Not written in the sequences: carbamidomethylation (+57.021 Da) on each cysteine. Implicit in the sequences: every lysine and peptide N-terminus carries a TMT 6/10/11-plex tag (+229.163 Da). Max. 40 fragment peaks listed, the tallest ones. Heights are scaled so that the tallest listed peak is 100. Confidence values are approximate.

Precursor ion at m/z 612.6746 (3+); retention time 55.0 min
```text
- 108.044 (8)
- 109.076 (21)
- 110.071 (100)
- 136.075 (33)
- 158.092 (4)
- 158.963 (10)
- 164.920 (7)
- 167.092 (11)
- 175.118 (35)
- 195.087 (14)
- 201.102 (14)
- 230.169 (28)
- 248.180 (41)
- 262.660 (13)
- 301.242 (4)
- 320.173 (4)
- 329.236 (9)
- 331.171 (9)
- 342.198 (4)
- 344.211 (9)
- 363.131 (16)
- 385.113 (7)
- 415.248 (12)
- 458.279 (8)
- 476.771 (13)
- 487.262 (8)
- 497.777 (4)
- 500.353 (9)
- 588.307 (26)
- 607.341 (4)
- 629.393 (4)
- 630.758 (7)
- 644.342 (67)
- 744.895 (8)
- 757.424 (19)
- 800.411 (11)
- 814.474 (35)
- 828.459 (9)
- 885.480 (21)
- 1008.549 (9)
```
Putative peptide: VEADIAGHGQEVLIR [99%]
PTMs: only the fixed ones; Formula: C77[13C]4H135N22[15N]O25; Theoretical neutral mass: 1835.0104 Da; Matched intensity: 58%; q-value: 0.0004; Order taken from the database: A3-D4, G9-Q10, V12-I14
Peak labels: 110.071: imm. H; 644.342: b4; 814.474: y7; 175.118: y1; 230.169: cleaved tag; 885.480: b7; 757.424: b5; 195.087: int GH; 167.092: int GH-CO; 1008.549: y9; 828.459: b6; 329.236: b1; 500.353: y4; 458.279: b2; 158.092: y1-NH3; 629.393: y5; 301.242: a1; 342.198: int EVL

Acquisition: Origin (species): Mus musculus. Recorded for this sample: material: CD4+ T cell blasts; extract: streptavidin affinity purification; mixed: p110δ-AviTag vs control pull-down, unstimulated vs TCR-stimulated. The enzyme used for digestion was trypsin. Run on Q Exactive Plus, fragmented with HCD.